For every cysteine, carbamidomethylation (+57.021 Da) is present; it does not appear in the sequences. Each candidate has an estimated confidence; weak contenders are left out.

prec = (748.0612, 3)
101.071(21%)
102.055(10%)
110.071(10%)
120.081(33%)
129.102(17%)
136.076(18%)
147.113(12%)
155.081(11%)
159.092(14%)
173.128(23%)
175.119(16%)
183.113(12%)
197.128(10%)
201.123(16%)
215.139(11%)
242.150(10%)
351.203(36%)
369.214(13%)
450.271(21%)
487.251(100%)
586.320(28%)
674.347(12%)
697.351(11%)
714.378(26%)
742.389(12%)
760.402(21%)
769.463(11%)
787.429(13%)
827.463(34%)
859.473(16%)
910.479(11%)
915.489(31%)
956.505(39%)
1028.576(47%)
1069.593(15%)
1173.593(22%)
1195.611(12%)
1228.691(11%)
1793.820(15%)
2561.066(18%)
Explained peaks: 147.113 = y1, 487.251 = y4, 586.320 = y5, 714.378 = y6, 827.463 = y7, 956.505 = y8, 1069.593 = y9, 760.402 = b8, 859.473 = b9, 1173.593 = b12, 129.102 = y1-H2O, 697.351 = y6-NH3, 742.389 = precursor-NH3+++, 173.128 = int(TV-CO), 183.113 = int(TV-H2O), 197.128 = int(VP), 201.123 = int(TV), 242.150 = int(QI), 101.071 = Imm-Q, 102.055 = Imm-E, 120.081 = Imm-F
Possible sequences:
* GFGTVQAVVGEQIEIQVPNEK, good
Modified residues: none
Formula: C99H160N26O33
Calculated monoisotopic mass: 2241.1641 Da
Error: -1.0 ppm
Intensity explained: 60%
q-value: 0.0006
Stretches of unproven order: G1-V8, G10-Q12, P18-E20

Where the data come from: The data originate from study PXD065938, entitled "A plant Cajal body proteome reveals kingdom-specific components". Taxon: Nicotiana benthamiana. Experimental condition: material: leaf nuclear fractions and isolated Cajal bodies; extract: fluorescence-activated sorted nuclei and particles, crosslink reversed; method: label-free, Orbitrap Exploris 480, top20 HCD; pooled peak list. Proteolysis: trypsin. Where isotope peaks gave a fragment's charge, it was converted to its singly charged m/z.